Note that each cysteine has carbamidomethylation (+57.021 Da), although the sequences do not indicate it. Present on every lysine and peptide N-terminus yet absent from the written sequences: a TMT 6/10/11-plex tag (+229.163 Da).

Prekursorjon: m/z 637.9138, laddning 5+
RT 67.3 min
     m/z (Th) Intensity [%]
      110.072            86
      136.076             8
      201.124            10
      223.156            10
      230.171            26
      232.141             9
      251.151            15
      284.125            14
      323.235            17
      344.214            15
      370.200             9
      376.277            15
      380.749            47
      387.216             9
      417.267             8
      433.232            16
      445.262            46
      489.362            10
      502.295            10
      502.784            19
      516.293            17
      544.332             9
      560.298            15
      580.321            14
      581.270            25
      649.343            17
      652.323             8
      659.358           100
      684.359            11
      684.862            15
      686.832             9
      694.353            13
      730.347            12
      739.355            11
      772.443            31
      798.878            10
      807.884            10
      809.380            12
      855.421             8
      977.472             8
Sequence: NTVDLVNTHHLHSSS[+79.9663]DDEDDRLK [0.65] / NTVDLVNTHHLHSS[+79.9663]SDDEDDRLK [0.20] / NTVDLVNTHHLHS[+79.9663]SSDDEDDRLK [0.15]
The doubt is over which residue is modified.
Species: Mus musculus
Observed mass: 3184.533 Da
Assigned peaks, assuming the first:
- 376.28: y1
- 489.36: y2
- 323.24: y3^2
- 380.75: y4^2
- 502.78: y6^2
- 560.30: y7^2
- 344.21: b1
- 445.26: b2
- 544.33: b3
- 659.36: b4
- 772.44: b5
- 652.32: y9-H3PO4^2
- 739.36: y11-H3PO4^2
- 807.88: y12-H3PO4^2
- 417.27: a2
- 201.12: TV internal
- 223.16: HL-CO internal
- 251.15: HL internal
- 110.07: imm(H)
- 230.17: cleaved tag

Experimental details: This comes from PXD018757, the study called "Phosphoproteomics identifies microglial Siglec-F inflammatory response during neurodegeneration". Material from Mus musculus was analysed. The sample: method: TMT labelled, phosphopeptide enrichment, LC-MS/MS. Proteins were digested with trypsin. Ion dissociation was performed by HCD.